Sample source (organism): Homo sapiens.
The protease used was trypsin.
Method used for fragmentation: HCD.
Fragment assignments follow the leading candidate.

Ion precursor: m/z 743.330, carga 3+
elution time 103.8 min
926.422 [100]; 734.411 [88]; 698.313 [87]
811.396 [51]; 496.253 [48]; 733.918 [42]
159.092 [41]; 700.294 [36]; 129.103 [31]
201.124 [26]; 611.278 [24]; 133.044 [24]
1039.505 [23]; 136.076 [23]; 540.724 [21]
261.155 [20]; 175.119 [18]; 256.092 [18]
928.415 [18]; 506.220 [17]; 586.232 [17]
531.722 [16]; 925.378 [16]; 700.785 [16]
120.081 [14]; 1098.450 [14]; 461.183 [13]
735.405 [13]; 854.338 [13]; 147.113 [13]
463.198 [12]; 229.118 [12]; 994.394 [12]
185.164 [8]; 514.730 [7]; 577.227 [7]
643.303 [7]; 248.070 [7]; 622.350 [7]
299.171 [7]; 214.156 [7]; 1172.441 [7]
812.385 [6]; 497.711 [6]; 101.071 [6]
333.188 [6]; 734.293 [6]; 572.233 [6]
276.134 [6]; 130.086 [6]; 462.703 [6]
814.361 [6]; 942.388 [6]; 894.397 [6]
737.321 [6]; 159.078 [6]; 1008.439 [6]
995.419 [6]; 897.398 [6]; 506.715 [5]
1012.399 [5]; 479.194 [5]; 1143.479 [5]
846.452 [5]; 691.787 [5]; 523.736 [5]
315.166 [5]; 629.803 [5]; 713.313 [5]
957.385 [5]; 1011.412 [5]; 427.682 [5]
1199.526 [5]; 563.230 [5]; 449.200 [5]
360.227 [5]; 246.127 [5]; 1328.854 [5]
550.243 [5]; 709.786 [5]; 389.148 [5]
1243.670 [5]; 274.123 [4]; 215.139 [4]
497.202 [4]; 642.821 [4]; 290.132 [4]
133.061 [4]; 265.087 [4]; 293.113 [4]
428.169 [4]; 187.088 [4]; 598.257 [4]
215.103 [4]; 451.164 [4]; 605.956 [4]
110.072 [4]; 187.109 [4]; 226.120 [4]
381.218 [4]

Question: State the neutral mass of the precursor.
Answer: 2226.968 Da, found by subtracting 1.00728 from the m/z and multiplying the difference by 3.

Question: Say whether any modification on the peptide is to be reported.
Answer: Modified: yes (carbamidomethylation on C11).

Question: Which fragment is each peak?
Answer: y1 175.119 | y3 333.188 | y4 496.253 | y5 611.278 | y6 698.313 | y7 811.396 | y8 926.422 | y9 1039.505 | y10 1199.526 | b2 276.134 | b8-NH3 854.338 | b9-NH3 925.378 | b9-H2O 2+ 462.703 | b9-NH3 2+ 463.198 | b10-H2O 2+ 506.220 | b10-NH3 2+ 506.715 | b11-NH3 1172.441 | b11-H2O 2+ 586.232 | b13-H2O 2+ 700.294 | b13-NH3 2+ 700.785 | a1 101.071 | precursor-H2O 3+ 737.321 | int AS 159.078 | int IS 201.124 | int ID 229.118 | int C(+57.02)I-CO 246.127 | int SC(+57.02) 248.070 | int C(+57.02)I 274.123 | int C(+57.02)ID 389.148 | immonium H 110.072 | immonium F 120.081 | immonium C(cam) 133.044 | immonium Y 136.076

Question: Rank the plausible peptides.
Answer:
1. QFQGHTDGASC(+57.02)IDISDYGTR 0.99

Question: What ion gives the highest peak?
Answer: m/z 926.422 is identified as y8, representing the last 8 residues (DISDYGTR), charge 1+.